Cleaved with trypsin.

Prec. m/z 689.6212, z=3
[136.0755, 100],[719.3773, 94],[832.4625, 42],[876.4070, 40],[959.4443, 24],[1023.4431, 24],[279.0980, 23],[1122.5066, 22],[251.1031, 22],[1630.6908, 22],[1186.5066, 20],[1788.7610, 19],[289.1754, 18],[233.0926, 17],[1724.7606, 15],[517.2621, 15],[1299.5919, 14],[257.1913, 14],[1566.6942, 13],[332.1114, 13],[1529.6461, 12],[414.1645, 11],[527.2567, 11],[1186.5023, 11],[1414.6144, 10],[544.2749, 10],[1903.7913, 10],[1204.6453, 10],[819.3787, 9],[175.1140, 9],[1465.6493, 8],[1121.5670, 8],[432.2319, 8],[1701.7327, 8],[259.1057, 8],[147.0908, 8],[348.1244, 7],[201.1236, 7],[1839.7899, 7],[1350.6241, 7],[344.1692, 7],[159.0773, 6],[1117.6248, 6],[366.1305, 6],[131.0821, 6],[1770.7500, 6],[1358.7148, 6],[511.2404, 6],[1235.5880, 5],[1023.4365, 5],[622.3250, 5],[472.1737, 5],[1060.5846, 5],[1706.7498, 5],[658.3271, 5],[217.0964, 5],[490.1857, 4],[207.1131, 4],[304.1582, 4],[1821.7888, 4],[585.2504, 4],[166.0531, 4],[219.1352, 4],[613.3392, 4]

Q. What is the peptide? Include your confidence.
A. {"YDSATDDLYM[Oxidation]GEEEKER": 0.99}

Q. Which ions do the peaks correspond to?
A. y2+ = 304.1582, y6+ = 819.3787, y7+ = 876.4070, y8+ = 1023.4431, y9+ = 1186.5066, y10+ = 1299.5919, y11+ = 1414.6144, y12+ = 1529.6461, y13+ = 1630.6908, y14+ = 1701.7327, y15+ = 1788.7610, y16+ = 1903.7913, b2+ = 279.0980, b3+ = 366.1305, y4-NH3+ = 544.2749, y8-CH4SO+ = 959.4443, y9-CH4SO+ = 1122.5066, y10-CH4SO+ = 1235.5880, y11-CH4SO+ = 1350.6241, y12-CH4SO+ = 1465.6493, y13-CH4SO+ = 1566.6942, y15-CH4SO+ = 1724.7606, y15-H2O+ = 1770.7500, y16-CH4SO+ = 1839.7899, a2+ = 251.1031, internal SA-CO = 131.0821, internal SA = 159.0773, internal TDD = 332.1114, Y immonium = 136.0755

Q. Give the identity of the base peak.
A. m/z 136.0755 corresponds to Y immonium, i.e. the immonium ion of tyrosine.

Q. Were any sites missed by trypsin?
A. 1; cleavage was missed after K15.

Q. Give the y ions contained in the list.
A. y2, y6, y7, y8, y9, y10, y11, y12, y13, y14, y15 and y16.

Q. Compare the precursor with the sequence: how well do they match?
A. By calculation the m/z is 689.6214, which means an error of -0.2 ppm.